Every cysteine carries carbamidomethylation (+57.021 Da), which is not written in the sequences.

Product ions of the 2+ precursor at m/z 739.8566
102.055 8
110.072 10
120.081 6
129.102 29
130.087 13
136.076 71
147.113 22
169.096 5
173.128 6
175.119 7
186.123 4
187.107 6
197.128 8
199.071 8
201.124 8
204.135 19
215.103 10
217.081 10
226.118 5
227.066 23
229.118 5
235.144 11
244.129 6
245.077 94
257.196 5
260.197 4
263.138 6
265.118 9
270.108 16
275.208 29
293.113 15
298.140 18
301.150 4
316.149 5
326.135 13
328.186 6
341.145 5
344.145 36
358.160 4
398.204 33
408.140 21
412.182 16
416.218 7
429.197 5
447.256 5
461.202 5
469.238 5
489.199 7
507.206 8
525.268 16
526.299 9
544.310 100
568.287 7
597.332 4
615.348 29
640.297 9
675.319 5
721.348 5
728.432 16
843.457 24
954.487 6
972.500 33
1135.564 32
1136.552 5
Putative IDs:
* EDVYEDLAPGDKK (99%)
Chemical formula: C64H99N15O25 | Error: +3.4 ppm | Matched intensity: 83% | Cleavages seen: 10 of 12 | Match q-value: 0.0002 | Protein: Lipoprotein (C17F3.1, O44946) | Position in protein: 76-88 | Organism: Caenorhabditis elegans
Peak assignments: 544.31 = y5, 245.08 = b2, 136.08 = imm(Y), 344.15 = b3, 398.20 = internal PGDK, 972.50 = y9, 1135.56 = y10, 129.10 = y1-H2O, 615.35 = y6, 275.21 = y2, 843.46 = y8, 227.07 = b2-H2O, 147.11 = y1, 408.14 = internal YED, 728.43 = y7, 270.11 = internal PGD, 293.11 = internal YE, 130.09 = y1-NH3, 326.14 = b3-H2O, 235.14 = internal VY-CO, 217.08 = a2, 215.10 = internal DV, 526.30 = y5-H2O, 265.12 = internal YE-CO, 507.21 = b4, 102.06 = a1, 201.12 = internal DL-CO, 489.20 = b4-H2O, 568.29 = y10++, 954.49 = y9-H2O, 187.11 = internal DV-CO, 263.14 = internal VY, 244.13 = internal DK, 226.12 = internal APG, 429.20 = internal EDLA, 447.26 = y4, 169.10 = internal AP, 229.12 = internal DL, 316.15 = a3, 341.15 = internal APGD, 257.20 = y2-H2O, 358.16 = internal EDL, 597.33 = y6-H2O, 301.15 = internal GDK

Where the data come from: Organisms in this study: Caenorhabditis elegans and Homo sapiens. The digesting enzyme was trypsin. Instrument and fragmentation method: Q Exactive HF, HCD.